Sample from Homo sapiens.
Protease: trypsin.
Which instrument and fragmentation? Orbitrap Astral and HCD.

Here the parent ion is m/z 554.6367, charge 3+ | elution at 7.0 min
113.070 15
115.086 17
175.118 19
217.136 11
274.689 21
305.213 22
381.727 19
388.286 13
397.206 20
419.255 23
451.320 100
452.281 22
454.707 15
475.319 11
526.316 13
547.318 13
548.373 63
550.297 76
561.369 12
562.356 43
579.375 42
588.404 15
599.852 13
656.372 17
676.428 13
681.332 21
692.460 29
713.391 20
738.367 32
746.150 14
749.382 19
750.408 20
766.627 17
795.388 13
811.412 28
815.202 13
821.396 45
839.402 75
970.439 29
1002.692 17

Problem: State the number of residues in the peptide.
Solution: 9 residues.

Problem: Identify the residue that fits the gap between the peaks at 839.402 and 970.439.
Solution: Peak-to-peak difference 131.037; matches methionine (M), residue mass 131.040.

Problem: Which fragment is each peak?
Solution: 451.320 y1+, 579.375 y2+, 692.460 y3+, 419.255 b1+, 550.297 b2+, 681.332 b3+, 738.367 b4+, 839.402 b5+, 970.439 b6+, 561.369 y2-H2O+, 562.356 y2-NH3+, 821.396 b5-H2O+, 811.412 a5+, 305.213 tag ion

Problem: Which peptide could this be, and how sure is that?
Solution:
1. (+304.21)-NMMGTMIQK(+304.21) [very strong]

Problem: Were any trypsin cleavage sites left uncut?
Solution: No missed cleavages.

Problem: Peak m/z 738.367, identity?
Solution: m/z 738.367 is assigned as b4+, that is, the first 4 residues (NMMG), charge 1+.

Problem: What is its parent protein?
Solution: Nuclear factor NF-kappa-B p100 subunit (NFKB2, Q00653), residues 145 to 153.

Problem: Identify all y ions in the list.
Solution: y1, y2 and y3.